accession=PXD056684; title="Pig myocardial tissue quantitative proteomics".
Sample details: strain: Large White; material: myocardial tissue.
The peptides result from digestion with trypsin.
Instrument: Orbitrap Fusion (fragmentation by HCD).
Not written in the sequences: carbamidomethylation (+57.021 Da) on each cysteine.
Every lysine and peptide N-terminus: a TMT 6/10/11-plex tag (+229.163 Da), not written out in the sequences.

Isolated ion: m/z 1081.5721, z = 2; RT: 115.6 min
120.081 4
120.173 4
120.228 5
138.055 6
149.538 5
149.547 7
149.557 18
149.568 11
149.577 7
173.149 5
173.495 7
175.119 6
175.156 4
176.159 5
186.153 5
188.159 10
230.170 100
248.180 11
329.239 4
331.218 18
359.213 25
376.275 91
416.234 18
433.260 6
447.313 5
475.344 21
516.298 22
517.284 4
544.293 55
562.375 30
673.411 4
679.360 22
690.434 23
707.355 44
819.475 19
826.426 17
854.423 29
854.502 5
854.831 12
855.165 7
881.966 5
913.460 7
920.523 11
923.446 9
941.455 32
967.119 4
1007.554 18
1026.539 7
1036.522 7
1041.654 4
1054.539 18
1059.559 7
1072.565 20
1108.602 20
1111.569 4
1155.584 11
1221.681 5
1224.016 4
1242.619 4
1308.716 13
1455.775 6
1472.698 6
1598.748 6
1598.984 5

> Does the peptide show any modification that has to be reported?
No, none to report.

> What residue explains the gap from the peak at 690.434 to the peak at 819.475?
Measured gap 129.041 versus residue mass 129.043: a match to glutamate (E).

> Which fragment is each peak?
imm. F 120.081
whole tag 230.170
a1 331.218
b1 359.213
y1 376.275
b2 416.234
y2 475.344
a3 516.298
b3 544.293
y3 562.375
y4-NH3 673.411
a4 679.360
y4 690.434
b4 707.355
y5 819.475
a5 826.426
b5 854.423
a6 913.460
y6 920.523
b6-H2O 923.446
b6 941.455
y7 1007.554
a7 1026.539
b7-H2O 1036.522
b7 1054.539
precursor-H2O^2 1072.565
y8 1108.602
b8 1155.584
y9 1221.681
b9 1242.619
y10 1308.716
y11 1455.775
b11 1472.698

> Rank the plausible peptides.
EGQYFSLTSTEQSVK (99%)

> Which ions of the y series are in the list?
y1, y2, y3, y4, y5, y6, y7, y8, y9, y10 and y11.